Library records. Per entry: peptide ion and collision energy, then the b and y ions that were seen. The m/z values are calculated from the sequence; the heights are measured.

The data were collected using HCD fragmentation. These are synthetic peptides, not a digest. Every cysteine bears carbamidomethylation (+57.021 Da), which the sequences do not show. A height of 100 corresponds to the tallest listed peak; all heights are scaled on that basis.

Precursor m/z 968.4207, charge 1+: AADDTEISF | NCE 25
143.081 1 b2
166.086 1 y1
253.118 5 y2
258.108 3 b3
366.202 2 y3
373.135 13 b4
474.183 19 b5
495.245 4 y4
596.293 2 y5
603.226 100 b6
716.310 59 b7
803.342 20 b8

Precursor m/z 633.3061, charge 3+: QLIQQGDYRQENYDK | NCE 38
147.113 100 y1
242.150 70 b2
262.140 80 y2
355.234 22 b3
425.203 26 y3
539.246 21 y4
558.259 80 y8++
644.284 28 y10++
668.289 5 y5
708.313 17 y11++
772.342 14 y12++
828.884 9 y13++
1115.512 24 y8
1287.560 22 y10
1415.619 11 y11

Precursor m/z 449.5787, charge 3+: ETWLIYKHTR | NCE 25
175.119 3 y1
207.116 5 y3++
231.098 4 b2
271.164 7 y4++
276.167 6 y2
352.696 60 y5++
409.238 96 y6++
413.226 30 y3
417.177 1 b3
465.780 100 y7++
530.261 1 b4
541.320 14 y4
558.819 69 y8++
586.809 1 b9++
609.343 12 y9++
704.384 19 y5
817.468 9 y6
930.552 2 y7